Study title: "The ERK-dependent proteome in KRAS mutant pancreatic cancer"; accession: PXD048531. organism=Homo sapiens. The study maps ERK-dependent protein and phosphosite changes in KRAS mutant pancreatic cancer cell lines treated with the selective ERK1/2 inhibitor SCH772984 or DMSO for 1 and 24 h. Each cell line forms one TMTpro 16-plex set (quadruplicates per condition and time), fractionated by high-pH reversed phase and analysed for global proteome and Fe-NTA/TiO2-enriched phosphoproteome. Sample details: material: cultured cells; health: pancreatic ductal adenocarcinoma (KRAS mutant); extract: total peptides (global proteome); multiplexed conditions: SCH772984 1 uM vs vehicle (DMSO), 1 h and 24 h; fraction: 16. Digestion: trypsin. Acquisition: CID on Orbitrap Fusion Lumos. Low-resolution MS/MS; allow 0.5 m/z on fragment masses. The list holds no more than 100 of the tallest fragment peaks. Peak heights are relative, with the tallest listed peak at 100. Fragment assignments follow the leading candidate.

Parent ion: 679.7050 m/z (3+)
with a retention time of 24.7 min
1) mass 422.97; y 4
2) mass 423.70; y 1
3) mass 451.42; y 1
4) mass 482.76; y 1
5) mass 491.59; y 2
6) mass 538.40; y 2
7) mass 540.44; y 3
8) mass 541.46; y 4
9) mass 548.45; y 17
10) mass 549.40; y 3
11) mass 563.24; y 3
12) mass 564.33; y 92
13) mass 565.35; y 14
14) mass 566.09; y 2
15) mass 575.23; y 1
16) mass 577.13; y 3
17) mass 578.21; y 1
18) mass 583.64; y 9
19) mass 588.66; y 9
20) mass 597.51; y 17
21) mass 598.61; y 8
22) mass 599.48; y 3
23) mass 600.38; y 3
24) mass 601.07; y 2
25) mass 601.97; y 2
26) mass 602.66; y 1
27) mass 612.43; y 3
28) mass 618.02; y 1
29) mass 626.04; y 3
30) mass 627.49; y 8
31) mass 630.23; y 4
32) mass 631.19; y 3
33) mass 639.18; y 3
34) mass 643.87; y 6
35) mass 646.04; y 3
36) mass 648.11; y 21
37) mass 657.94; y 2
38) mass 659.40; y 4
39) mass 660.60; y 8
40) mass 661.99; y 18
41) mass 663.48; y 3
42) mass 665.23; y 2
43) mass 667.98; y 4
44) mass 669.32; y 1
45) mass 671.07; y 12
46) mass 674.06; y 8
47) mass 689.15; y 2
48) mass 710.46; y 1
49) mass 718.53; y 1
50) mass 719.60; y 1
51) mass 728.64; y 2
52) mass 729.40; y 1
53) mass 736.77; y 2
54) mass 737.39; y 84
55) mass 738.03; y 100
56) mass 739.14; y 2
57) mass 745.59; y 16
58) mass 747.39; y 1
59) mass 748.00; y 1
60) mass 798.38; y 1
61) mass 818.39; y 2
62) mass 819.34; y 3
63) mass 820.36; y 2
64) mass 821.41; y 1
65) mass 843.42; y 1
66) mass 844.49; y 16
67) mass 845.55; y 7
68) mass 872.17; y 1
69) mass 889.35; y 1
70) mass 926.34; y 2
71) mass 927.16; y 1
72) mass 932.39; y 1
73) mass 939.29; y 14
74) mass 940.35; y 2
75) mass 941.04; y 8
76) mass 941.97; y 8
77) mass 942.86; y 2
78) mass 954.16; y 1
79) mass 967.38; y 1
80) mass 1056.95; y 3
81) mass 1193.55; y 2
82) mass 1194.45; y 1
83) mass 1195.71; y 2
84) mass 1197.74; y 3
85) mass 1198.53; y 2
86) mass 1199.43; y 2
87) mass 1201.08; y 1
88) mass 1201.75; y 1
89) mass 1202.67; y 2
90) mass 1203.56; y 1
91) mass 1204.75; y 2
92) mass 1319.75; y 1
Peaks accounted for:
* 564.33 = b3
* 737.39 = y12++
* 548.45 = y2
* 597.51 = b10++
* 745.59 = b13++
* 844.49 = y5
* 565.35 = b3 iso1
* 583.64 = y8++
* 588.66 = b10-H2O++
* 674.06 = precursor-H2O+++
* 660.60 = y10++
* 845.55 = y5 iso1
* 422.97 = y5++
* 659.40 = y3-NH3
* 549.40 = y2 iso1
* 646.04 = b11++
* 1193.55 = b10
* 1194.45 = b10 iso1
Putative peptide: (tmtpro)-SGDPGPGPSHPAQPK(tmtpro) (near certain, 99%)
Mods: a TMTpro tag on the N-terminus and a TMTpro tag on K15 | Formula: C77[13C]14H143N21[15N]4O27 | Monoisotopic mass: 2036.0936 Da | Precursor error: -0.2 ppm | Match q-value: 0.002 | Protein match: Proline and serine-rich protein 2 (PROSER2, Q86WR7) | Organism: Homo sapiens | Precursor neutral mass: 2036.093 Da | Order not shown by the fragments: S1-D3, P4-G5, P6-G7, P8-H10, A12-Q13, P14-K15